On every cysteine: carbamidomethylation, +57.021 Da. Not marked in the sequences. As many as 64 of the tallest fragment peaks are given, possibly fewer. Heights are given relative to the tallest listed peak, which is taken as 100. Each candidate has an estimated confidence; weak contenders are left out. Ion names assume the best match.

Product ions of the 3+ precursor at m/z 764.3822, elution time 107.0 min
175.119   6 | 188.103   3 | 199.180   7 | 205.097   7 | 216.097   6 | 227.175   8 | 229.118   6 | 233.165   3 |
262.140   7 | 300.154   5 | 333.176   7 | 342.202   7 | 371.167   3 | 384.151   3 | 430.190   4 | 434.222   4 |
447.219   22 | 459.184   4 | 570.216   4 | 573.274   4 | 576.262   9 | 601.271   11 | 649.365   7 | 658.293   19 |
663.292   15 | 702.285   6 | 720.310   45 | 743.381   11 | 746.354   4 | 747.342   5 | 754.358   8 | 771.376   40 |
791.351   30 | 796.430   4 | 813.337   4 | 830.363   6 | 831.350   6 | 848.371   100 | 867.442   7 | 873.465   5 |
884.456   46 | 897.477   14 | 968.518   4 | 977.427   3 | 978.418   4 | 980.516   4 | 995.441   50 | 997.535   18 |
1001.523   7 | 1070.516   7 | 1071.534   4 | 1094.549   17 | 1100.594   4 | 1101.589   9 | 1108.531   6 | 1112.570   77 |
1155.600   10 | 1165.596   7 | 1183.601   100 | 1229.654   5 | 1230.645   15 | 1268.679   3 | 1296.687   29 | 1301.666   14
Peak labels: 262.140 is y(2) +DK, 333.176 is y(3) +A, 447.219 is y(4) +N, 576.262 is y(5) +E, 663.292 is y(6) +S, 720.310 is y(7) +G, 791.351 is y(8) +A, 848.371 is y(9) +G, 995.441 is y(10) +F, 1108.531 is y(11) +L, 216.097 is b(2) +NT, 601.271 is b(5) +TFH, 658.293 is b(6) +G, 771.376 is b(7) +I, 884.456 is b(8) +L, 997.535 is b(9) +L, 1112.570 is b(10) +D, 1183.601 is b(11) +A, 1296.687 is b(12) +L, 430.190 is y(4)-NH3, 830.363 is y(9)-H2O, 831.350 is y(9)-NH3, 977.427 is y(10)-H2O, 978.418 is y(10)-NH3, 867.442 is b(8)-NH3, 434.222 is b(8)-NH3++, 980.516 is b(9)-NH3, 1165.596 is b(11)-H2O, 188.103 is a(2), 573.274 is a(5), 743.381 is a(7), 199.180 is int IL-CO, 205.097 is int FG, 227.175 is int IL, 229.118 is int LD, 300.154 is int LDA, 342.202 is int LLD
Likeliest peptide: NTTFHGILLDALFGAGSENADK
Probability: 99%
Could also be: -
Mods: none
Formula: C101H155N27O34
Precursor error: +0.8 ppm
Intensity explained: 80%
Source protein: Uncharacterized protein (g.38094, A0A1B6GY38)
Residues: 233-254
Measured neutral mass: 2290.125 Da

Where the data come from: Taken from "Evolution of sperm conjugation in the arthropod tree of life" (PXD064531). The sample: organism: Cuerna striata; material: spermatostyles (pooled from several males); extract: SDS-PAGE gel slice, in-gel tryptic digest; fraction: gel slice 2. The proteins had been digested by trypsin. Spectra from Orbitrap Fusion Lumos.